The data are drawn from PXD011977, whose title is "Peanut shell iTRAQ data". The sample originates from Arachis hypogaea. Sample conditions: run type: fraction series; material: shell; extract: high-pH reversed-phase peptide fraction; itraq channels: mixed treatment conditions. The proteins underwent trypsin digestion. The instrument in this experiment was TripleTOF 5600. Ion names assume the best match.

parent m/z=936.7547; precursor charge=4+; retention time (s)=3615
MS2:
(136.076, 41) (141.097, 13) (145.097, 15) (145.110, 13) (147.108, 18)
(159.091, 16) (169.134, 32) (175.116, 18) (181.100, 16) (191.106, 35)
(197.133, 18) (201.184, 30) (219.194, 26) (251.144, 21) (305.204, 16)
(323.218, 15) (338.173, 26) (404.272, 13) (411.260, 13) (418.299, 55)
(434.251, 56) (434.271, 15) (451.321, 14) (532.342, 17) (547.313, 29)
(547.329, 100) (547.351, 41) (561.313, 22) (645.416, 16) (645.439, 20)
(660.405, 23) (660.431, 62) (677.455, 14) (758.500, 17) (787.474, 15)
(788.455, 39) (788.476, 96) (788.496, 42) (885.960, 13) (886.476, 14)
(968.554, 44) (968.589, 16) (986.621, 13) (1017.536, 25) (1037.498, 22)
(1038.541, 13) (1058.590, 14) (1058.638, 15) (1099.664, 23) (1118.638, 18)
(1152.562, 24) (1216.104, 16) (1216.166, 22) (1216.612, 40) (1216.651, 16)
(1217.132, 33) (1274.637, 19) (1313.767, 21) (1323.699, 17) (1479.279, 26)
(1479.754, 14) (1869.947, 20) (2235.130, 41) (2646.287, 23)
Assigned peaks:
175.116,y1
561.313,y4
1037.498,y8
885.960,y11++
1869.947,y12
2235.130,y15
1216.104,y17++
434.251,b1
547.329,b2
660.431,b3
788.476,b4
1099.664,b7
1313.767,b9
968.589,b6-H2O
411.260,int PTIV
159.091,imm(W)
1216.612,y17++ iso1
Call: [+304.2054]-EIIQPTIVDPVSFMVWK[+304.2054]DEAFEIWSR, probability 90%
Error: +0.1 ppm; Matched intensity: 36%; Bonds covered: 12 of 25; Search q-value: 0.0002; From protein: Methylenetetrahydrofolate reductase (Ahy_A01g003736, A0A445ETR1); Location: 526-551; Protein's organism: Arachis hypogaea